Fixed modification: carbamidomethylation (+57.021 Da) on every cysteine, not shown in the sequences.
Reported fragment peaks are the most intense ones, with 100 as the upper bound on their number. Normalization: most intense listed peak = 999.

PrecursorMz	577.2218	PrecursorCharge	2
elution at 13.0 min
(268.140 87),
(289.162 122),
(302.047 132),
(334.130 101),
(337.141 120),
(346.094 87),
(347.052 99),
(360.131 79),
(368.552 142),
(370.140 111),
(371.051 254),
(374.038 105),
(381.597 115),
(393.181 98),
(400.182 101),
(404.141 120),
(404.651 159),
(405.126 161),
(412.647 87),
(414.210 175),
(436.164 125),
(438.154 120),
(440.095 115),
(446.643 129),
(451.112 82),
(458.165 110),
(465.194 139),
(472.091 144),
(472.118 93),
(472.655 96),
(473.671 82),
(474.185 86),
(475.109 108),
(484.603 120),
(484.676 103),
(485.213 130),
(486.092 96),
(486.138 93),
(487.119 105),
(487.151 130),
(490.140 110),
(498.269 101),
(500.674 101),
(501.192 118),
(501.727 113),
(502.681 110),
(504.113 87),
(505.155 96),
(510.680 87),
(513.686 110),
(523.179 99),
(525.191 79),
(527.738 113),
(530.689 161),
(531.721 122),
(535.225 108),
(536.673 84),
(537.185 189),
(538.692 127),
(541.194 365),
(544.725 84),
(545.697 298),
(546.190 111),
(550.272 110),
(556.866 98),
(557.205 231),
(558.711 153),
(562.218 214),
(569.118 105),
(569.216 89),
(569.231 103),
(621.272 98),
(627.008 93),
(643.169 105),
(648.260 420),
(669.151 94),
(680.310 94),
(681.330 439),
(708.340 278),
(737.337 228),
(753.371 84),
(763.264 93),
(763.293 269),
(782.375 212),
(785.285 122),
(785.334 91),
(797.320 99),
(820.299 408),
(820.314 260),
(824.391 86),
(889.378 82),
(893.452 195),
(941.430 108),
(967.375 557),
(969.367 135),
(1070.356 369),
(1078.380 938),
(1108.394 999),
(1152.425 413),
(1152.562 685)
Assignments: y3 = 289.16, y6 = 648.26, y7 = 763.29, y8 = 820.31, y9 = 967.38
First choice: GEFGDDDEGGR (confidence 90%)
PTMs: none | Molecular formula: C45H64N14O22 | Intensity explained: 10% | Bonds covered: 5 of 10 | Protein match: Ribonuclease E (rne, A0A0H3CAR6) | Species: Caulobacter vibrioides | Observed mass: 1152.429 Da | Stretches of unproven order: G1-E2, D6-E8, G9-R11

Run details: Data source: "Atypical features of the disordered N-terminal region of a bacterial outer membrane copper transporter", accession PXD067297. The sample originates from Caulobacter vibrioides NA1000. Protease for the digest: trypsin. Which instrument? timsTOF Pro.